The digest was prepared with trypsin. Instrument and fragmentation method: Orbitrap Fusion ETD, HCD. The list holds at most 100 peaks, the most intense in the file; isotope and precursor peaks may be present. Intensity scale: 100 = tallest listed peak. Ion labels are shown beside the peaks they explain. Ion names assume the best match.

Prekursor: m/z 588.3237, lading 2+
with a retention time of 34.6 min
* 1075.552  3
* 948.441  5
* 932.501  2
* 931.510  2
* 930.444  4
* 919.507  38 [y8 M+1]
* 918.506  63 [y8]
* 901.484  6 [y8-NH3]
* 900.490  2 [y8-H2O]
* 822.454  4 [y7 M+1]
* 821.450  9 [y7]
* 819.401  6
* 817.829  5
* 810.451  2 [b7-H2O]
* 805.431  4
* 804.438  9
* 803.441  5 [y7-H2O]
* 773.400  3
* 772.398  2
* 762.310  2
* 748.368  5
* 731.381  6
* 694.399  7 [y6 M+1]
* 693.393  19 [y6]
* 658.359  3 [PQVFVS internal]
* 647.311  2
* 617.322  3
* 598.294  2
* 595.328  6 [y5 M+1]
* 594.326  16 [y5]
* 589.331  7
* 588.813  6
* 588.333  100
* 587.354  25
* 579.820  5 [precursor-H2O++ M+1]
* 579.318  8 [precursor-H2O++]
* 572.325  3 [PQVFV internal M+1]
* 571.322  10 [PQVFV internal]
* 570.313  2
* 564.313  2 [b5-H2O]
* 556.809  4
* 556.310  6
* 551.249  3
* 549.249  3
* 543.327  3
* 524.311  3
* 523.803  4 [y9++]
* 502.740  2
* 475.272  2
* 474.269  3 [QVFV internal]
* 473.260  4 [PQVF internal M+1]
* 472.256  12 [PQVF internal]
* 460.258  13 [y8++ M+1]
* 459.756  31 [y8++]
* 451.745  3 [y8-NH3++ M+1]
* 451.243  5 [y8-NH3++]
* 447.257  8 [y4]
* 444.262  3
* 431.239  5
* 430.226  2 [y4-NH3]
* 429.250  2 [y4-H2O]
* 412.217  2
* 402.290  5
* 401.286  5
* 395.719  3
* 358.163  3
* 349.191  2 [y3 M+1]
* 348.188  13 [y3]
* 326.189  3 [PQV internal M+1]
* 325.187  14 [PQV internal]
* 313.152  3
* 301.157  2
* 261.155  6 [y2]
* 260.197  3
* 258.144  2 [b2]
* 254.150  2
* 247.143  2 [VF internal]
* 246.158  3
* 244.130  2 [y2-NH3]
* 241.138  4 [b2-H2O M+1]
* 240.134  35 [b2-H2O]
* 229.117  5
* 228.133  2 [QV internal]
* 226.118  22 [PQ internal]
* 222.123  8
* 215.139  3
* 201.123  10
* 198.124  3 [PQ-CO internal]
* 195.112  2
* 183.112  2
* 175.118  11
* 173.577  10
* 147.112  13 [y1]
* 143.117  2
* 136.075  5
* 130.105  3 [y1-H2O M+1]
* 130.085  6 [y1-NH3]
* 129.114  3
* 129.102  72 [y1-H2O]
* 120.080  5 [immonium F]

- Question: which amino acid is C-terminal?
  K, that is, lysine.

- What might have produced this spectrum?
  EKPQVFVSNK (99%)

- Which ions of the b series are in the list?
  b2.

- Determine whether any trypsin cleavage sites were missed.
  None.

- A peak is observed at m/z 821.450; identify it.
  m/z 821.450 is y7: the last 7 residues (QVFVSNK), charge 1+.

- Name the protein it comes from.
  Mannose-1-phosphate guanylyltransferase catalytic subunit beta (Gmppb, Q8BTZ7), residues 161 to 170.